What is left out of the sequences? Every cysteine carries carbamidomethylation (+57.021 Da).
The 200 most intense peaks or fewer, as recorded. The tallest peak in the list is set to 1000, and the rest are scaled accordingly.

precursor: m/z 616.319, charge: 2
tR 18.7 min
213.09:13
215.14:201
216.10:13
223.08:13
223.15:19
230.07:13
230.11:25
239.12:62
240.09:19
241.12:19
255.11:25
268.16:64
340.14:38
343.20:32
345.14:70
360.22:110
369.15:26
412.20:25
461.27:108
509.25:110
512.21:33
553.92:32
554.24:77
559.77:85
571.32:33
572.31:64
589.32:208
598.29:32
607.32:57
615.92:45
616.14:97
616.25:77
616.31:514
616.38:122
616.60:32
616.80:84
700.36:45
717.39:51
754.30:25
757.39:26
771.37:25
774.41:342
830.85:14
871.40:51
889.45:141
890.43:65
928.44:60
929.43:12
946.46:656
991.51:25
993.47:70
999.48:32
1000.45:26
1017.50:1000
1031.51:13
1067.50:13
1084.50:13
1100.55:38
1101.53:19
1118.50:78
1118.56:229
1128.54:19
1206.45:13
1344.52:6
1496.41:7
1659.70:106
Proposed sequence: ITAGDGQQTGGVK - 0.99
Calculated mass: 1230.6204 Da | Share of listed intensity explained: 67% | Backbone bonds with an ion: 10 of 12 | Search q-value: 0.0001 | Precursor neutral mass: 1230.623 Da | Order not shown by the fragments: G11-K13
Explained peaks: 215.14 -> b2 | 216.10 -> internal TGG | 230.11 -> internal QT | 268.16 -> b3-H2O | 343.20 -> b4 | 345.14 -> internal TAGD | 360.22 -> y4 | 461.27 -> y5 | 509.25 -> y11²⁺ | 559.77 -> y12²⁺ | 571.32 -> y6-H2O | 572.31 -> y6-NH3 | 589.32 -> y6 | 607.32 -> parent-H2O²⁺ | 700.36 -> y7-NH3 | 717.39 -> y7 | 757.39 -> y8-NH3 | 771.37 -> b8 | 774.41 -> y8 | 889.45 -> y9 | 928.44 -> y10-H2O | 929.43 -> b10 | 946.46 -> y10 | 999.48 -> y11-H2O | 1017.50 -> y11 | 1067.50 -> b12-H2O | 1100.55 -> y12-H2O | 1101.53 -> y12-NH3 | 1118.56 -> y12

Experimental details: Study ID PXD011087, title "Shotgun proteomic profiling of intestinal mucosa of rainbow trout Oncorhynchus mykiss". The sample was obtained from Oncorhynchus mykiss. The sample: material: posterior intestinal mucosa; treatment: mock exposure (sterile tryptic soya broth); time: 3 days post exposure; extract: FASP tryptic digest. Proteins were digested with trypsin. Spectra were acquired on TripleTOF 5600.